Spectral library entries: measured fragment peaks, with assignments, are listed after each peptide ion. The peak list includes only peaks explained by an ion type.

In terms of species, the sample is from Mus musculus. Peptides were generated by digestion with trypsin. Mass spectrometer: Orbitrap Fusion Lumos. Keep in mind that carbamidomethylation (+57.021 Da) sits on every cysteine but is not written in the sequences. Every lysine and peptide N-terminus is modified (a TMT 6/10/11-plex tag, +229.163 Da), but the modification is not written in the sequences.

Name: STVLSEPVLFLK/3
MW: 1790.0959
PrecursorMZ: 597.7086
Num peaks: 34
120.081 361 immonium F
169.134 444 PV-CO internal
197.129 227 PV internal
199.072 62 SE-H2O internal
217.082 48 SE internal
230.171 378 tag ion
233.165 94 LF-CO internal
261.161 39 LF internal
310.213 81 PVL internal
317.203 50 b1+
359.250 31 y1-NH3+
376.276 870 y1+
390.255 30 a2+
400.240 30 b2-H2O+
418.250 179 b2+
489.324 109 a3+
489.361 758 y2+
499.308 48 b3-H2O+
517.319 573 b3+
602.409 34 a4+
630.403 509 b4+
636.429 706 y3+
689.441 21 a5+
699.425 344 b5-H2O+
717.435 371 b5+
749.513 462 y4+
818.483 197 a6+
828.468 239 b6-H2O+
846.478 999 b6+
848.583 87 y5+
943.532 92 b7+
945.633 45 y6+
1014.602 52 a8+
1042.599 137 b8+
ID confidence: 99%

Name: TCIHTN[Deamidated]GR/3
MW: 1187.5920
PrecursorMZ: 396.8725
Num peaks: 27
133.043 123 immonium C(cam)
157.108 29 y1-H2O+
158.093 213 y1-NH3+
175.119 210 y1+
189.087 29 TN[Deamidated]-CO internal
215.114 139 y2-NH3+
217.082 38 TN[Deamidated] internal
230.171 398 tag ion
232.141 999 y2+
239.114 68 HT internal
251.151 32 IH internal
284.136 88 y5-H2O++
293.141 28 y5++
303.224 121 a1+
330.141 42 y3-NH3+
331.219 438 b1+
347.168 101 y3+
411.163 25 HTN[Deamidated]G internal
430.205 54 y4-H2O+
448.216 232 y4+
463.254 432 a2+
473.238 83 b2-H2O+
491.249 707 b2+
567.264 64 y5-H2O+
576.338 230 a3+
585.275 122 y5+
604.333 89 b3+
ID confidence: 99%